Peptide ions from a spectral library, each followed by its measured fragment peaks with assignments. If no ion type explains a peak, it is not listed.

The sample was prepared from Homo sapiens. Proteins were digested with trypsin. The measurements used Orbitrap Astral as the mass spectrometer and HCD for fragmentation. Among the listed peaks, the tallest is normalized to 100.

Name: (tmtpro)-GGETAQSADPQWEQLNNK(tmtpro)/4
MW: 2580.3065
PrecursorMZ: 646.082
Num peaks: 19
159.091 56 immonium W
301.148 33 int(TAQ)
305.215 40 tag ion
451.324 44 y1
520.308 27 a3
548.301 78 b3
565.361 25 y2
609.829 41 y7-NH3++
631.338 26 b4-H2O
641.820 58 parent-NH3++++
649.342 84 b4
679.406 100 y3
702.372 30 b5-H2O
720.392 42 b5
775.468 25 y4-NH3
792.485 44 y4
848.437 41 b6
920.540 22 y5
1049.585 25 y6
Match probability: 0.99

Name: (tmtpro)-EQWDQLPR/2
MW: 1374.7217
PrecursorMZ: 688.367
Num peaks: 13
175.119 30 y1
255.144 34 y2-NH3
272.171 22 y2
305.213 15 tag ion
385.257 8 y3
434.254 30 b1
513.311 100 y4
562.320 17 b2
611.316 7 y5-NH3
628.340 7 y5
863.423 14 b4
942.476 9 y7
974.444 11 b5-NH3
Match probability: 0.99

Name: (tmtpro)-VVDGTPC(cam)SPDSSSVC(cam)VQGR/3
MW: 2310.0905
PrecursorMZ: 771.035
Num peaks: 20
175.119 26 y1
232.140 44 y2
258.090 54 int(PC(cam))
345.121 29 int(PC(cam)S)
360.198 20 y3
376.288 43 a1
404.287 33 b1
459.265 31 y4
618.376 46 b3
619.295 39 y5
675.393 24 b4
718.369 27 y6
748.453 56 a5
758.431 47 b5-H2O
776.443 66 b5
979.467 100 y9
1094.482 22 y10
1191.537 82 y11
1278.576 24 y12
1420.600 15 y13-H2O
Match probability: 0.99